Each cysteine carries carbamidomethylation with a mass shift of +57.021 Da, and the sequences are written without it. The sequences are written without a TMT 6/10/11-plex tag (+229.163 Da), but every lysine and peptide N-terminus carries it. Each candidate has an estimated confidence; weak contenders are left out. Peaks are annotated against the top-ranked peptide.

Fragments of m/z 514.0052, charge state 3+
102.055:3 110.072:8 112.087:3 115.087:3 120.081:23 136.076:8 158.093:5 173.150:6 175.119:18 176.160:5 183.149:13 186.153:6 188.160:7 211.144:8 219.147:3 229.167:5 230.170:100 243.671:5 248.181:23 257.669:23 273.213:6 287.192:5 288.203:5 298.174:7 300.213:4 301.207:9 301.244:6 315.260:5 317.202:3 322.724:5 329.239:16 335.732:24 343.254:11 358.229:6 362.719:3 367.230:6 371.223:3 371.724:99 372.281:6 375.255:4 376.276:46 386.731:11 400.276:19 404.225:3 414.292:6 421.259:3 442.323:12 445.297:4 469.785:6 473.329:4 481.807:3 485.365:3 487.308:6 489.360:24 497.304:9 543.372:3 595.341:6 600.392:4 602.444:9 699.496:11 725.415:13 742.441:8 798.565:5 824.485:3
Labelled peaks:
y1	376.276
y2	489.360
y3	602.444
y4	699.496
y5	798.565
b1	358.229
b2++	257.669
b4	742.441
b4++	371.724
b5++	421.259
b6++	469.785
b2-NH3	497.304
b4-NH3	725.415
b4-H2O++	362.719
b5-NH3	824.485
immonium R-NH3	112.087
tag ion	230.170
Possible identities: {"QRLDVPLLK": "secure"}
PTMs: only the fixed ones
Formula: C65[13C]8H128N16[15N]2O17
Calculated mass: 1538.9914 Da
Explained intensity: 51%
Residues the ladder does not order: L3-D4

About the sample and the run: Species: Emiliania huxleyi. Proteins were subjected to digestion with trypsin. Acquired on Q Exactive HF with HCD.